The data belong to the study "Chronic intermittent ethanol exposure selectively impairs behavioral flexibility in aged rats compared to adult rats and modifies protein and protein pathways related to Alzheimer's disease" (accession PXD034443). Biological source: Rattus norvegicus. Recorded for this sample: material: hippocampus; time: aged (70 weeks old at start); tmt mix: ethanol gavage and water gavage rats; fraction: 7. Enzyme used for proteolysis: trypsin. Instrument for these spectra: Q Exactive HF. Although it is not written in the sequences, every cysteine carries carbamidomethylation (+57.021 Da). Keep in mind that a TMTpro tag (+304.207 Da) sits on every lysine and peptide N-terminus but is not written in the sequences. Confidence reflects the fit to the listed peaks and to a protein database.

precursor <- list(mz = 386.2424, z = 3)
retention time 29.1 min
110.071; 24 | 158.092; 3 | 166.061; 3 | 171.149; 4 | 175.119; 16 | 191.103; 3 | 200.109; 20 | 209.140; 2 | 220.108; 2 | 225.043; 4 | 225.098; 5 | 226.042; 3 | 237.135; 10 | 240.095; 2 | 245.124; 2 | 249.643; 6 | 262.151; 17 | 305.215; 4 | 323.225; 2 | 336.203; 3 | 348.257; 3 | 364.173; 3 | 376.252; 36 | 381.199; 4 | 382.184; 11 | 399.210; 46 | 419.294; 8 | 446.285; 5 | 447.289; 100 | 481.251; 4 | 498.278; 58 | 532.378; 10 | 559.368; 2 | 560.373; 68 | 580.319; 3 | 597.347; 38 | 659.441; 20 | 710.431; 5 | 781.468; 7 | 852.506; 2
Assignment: AAIVVHSR (prob. 0.99)
Chemical formula: C45[13C]7H90N14[15N]2O13
Theoretical neutral mass: 1155.7049 Da
Precursor mass error: +0.4 ppm
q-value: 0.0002
Interpreted peaks:
110.071; 24 (imm H) | 158.092; 3 (y1-NH3+) | 166.061; 3 (?) | 171.149; 4 (?) | 175.119; 16 (y1+) | 191.103; 3 (y3-H2O++) | 200.109; 20 (y3++) | 209.140; 2 (internal VH-CO) | 220.108; 2 (?) | 225.043; 4 (?) | 225.098; 5 (internal HS) | 226.042; 3 (?) | 237.135; 10 (internal VH) | 240.095; 2 (?) | 245.124; 2 (y2-NH3+) | 249.643; 6 (y4++) | 262.151; 17 (y2+) | 305.215; 4 (cleaved tag) | 323.225; 2 (?) | 336.203; 3 (internal VVH) | 348.257; 3 (a1+) | 364.173; 3 (?) | 376.252; 36 (b1+) | 381.199; 4 (y3-H2O+) | 382.184; 11 (y3-NH3+) | 399.210; 46 (y3+) | 419.294; 8 (a2+) | 446.285; 5 (?) | 447.289; 100 (b2+) | 481.251; 4 (y4-NH3+) | 498.278; 58 (y4+) | 532.378; 10 (a3+) | 559.368; 2 (?) | 560.373; 68 (b3+) | 580.319; 3 (y5-NH3+) | 597.347; 38 (y5+) | 659.441; 20 (b4+) | 710.431; 5 (y6+) | 781.468; 7 (y7+) | 852.506; 2 (?)